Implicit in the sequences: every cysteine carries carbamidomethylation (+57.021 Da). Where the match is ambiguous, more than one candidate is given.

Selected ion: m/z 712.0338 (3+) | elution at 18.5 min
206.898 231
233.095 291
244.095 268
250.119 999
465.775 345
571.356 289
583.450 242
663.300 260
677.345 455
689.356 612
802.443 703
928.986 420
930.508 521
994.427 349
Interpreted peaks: a2 = 250.119, y7 = 802.443, y6 = 689.356, y16^2 = 928.986, b8 = 994.427, y8^2 = 465.775, int(NE) = 244.095
Proposed peptides:
  NYNEEKSEPIKLTQQNAK (90%)
Chemical formula: C91H148N26O33; Monoisotopic mass: 2133.0702 Da; Share of listed intensity explained: 62%; Bonds covered: 5 of 17; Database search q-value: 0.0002; Measured neutral mass: 2133.080 Da; Residues whose order the peaks leave open: N1-Y2, N3-E8, P9-I10, T13-K18

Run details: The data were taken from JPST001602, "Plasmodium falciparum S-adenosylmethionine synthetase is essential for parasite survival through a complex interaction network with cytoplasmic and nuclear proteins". Conditions of this sample: organism: Plasmodium falciparum; strain: NF54; extract: streptavidin pull-down of biotinylated proteins; method: nanoLC-MS/MS Orbitrap Exploris 480 DDA positive mode. Protein digestion was performed with trypsin. The data were collected using HCD fragmentation.